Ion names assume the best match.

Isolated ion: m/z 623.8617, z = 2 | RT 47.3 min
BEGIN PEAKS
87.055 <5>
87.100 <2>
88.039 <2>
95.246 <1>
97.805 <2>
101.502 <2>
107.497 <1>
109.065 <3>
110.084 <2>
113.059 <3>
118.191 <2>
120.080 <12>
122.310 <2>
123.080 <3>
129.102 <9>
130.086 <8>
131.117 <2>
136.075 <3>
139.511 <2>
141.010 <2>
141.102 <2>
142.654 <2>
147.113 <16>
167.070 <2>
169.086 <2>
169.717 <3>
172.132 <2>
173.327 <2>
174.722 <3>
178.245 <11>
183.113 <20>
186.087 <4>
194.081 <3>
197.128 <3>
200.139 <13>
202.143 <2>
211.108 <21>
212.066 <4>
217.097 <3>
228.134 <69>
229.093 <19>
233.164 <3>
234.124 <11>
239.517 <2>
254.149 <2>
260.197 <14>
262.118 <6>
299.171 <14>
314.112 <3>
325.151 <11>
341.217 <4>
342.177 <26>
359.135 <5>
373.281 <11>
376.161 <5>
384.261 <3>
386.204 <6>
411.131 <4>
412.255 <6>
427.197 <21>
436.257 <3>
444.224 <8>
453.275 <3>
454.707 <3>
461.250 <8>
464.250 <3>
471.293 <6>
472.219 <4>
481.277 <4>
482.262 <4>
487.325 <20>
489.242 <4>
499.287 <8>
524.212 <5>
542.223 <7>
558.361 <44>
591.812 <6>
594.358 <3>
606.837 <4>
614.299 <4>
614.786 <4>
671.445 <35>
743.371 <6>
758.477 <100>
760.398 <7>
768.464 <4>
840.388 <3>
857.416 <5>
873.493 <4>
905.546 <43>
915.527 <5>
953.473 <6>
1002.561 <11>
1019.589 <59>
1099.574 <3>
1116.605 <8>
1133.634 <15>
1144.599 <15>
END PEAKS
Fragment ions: 87.055 (imm(N)) | 120.080 (imm(F)) | 129.102 (y1-H2O) | 130.086 (y1-NH3) | 147.113 (y1) | 186.087 (int AN) | 200.139 (a2) | 211.108 (b2-NH3) | 228.134 (b2) | 229.093 (int NN) | 234.124 (int NF-CO) | 260.197 (y2) | 262.118 (int NF) | 299.171 (int IAN) | 325.151 (b3-NH3) | 341.217 (int NLL) | 342.177 (b3) | 373.281 (y3) | 376.161 (int NNF) | 386.204 (int SIAN) | 412.255 (int IANL) | 453.275 (y8(2+)) | 461.250 (a4) | 472.219 (b4-NH3) | 487.325 (y4) | 489.242 (b4) | 558.361 (y5) | 671.445 (y6) | 743.371 (b7-NH3) | 758.477 (y7) | 760.398 (b7) | 857.416 (b8-NH3) | 905.546 (y8) | 1002.561 (y9-NH3) | 1019.589 (y9) | 1116.605 (y10-NH3) | 1133.634 (y10)
Plausible peptides:
* LNNFSIANLLK: 99%
Mods: none | Chemical formula: C57H95N15O16 | Monoisotopic mass: 1245.7081 Da | Precursor error: +0.6 ppm | Intensity explained: 72% | Bond coverage: 10 of 10 | Order not fixed by the main ion series: none

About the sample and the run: Species sampled: Prevotella intermedia ATCC 25611 = DSM 20706. The sample was digested using trypsin. The spectra were recorded on Orbitrap Fusion Lumos.